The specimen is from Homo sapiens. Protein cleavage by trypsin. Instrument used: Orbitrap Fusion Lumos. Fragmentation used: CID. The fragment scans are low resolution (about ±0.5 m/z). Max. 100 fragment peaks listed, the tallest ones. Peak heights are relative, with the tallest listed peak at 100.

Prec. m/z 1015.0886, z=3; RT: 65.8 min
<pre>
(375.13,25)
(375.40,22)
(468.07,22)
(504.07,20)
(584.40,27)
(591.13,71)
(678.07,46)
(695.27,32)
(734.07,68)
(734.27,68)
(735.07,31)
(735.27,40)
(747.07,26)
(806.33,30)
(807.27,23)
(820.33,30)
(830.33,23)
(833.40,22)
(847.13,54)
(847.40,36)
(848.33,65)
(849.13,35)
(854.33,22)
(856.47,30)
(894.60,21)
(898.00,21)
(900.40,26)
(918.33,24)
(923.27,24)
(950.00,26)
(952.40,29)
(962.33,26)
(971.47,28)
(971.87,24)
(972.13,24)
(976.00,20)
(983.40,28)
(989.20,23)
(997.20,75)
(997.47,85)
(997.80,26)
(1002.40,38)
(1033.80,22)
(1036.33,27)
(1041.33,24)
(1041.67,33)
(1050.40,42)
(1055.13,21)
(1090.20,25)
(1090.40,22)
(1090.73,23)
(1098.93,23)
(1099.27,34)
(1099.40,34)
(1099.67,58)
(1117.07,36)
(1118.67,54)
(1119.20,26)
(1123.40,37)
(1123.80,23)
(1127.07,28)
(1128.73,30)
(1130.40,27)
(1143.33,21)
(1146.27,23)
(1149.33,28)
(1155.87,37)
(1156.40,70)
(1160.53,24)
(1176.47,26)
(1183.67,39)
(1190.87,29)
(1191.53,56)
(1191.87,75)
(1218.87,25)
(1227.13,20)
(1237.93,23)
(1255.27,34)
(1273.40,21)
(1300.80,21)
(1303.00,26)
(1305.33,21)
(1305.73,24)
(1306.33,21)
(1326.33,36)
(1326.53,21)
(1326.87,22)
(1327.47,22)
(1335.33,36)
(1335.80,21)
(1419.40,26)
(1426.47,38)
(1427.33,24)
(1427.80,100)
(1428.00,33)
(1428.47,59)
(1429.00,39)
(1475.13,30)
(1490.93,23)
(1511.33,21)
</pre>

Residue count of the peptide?
25 amino acid residues.

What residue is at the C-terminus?
R (arginine).

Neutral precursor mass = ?
Subtract 1.00728 from the m/z and multiply the result by 3: 3042.244 Da.

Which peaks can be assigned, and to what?
375.13 = y_3, 468.07 = y_8(2+), 504.07 = y_4, 591.13 = y_5, 678.07 = y_6, 734.07 = b_6, 806.33 = y_7, 847.13 = b_7, 918.33 = y_8-NH3, 962.33 = b_8, 1036.33 = y_9, 1041.67 = y_17(2+), 1055.13 = b_17(2+), 1099.27 = y_18(2+), 1119.20 = b_18(2+), 1155.87 = y_19(2+), 1183.67 = b_19(2+), 1190.87 = y_20(2+), 1227.13 = b_20(2+), 1255.27 = y_21(2+), 1305.73 = y_22(2+), 1335.33 = b_22(2+), 1427.80 = y_24(2+)

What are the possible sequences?
(+42.01)-M(+15.99)EDTQAIDWDVEEEEETEQSSESLR (prob. 0.99)